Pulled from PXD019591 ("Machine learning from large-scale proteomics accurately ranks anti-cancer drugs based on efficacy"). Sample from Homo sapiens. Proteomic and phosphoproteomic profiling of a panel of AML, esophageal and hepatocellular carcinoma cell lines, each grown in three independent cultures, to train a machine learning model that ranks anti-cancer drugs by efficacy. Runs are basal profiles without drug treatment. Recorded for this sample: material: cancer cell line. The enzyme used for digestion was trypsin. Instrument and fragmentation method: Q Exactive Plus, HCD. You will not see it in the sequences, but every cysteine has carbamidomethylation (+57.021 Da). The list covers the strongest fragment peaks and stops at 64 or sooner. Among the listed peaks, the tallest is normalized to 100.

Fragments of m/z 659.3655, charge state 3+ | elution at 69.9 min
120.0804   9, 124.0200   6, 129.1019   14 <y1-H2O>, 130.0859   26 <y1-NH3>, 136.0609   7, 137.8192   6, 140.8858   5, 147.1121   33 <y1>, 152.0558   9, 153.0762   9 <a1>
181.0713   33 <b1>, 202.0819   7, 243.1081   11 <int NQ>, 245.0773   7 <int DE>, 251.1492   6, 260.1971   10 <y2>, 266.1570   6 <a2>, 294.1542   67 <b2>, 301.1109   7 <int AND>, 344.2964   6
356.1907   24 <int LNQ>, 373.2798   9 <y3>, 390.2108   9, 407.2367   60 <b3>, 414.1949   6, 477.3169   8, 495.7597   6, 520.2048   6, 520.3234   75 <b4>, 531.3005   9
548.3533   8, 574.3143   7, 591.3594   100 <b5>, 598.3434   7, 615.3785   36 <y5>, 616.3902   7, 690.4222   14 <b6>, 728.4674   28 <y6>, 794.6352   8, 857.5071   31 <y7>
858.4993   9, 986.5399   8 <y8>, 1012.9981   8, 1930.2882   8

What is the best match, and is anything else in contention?
#1 [Carbamyl]-HILLAVANDEELNQLLK (fairly high)

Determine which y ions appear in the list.
y1, y2, y3, y5, y6, y7 and y8.

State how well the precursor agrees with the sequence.
Referenced to the computed m/z of 659.3652, the error is +0.4 ppm.

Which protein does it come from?
Core histone macro-H2A.2 (MACROH2A2, Q9P0M6), residues 80 to 96 (not unique: other genes encoding it, 1).

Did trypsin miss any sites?
Zero.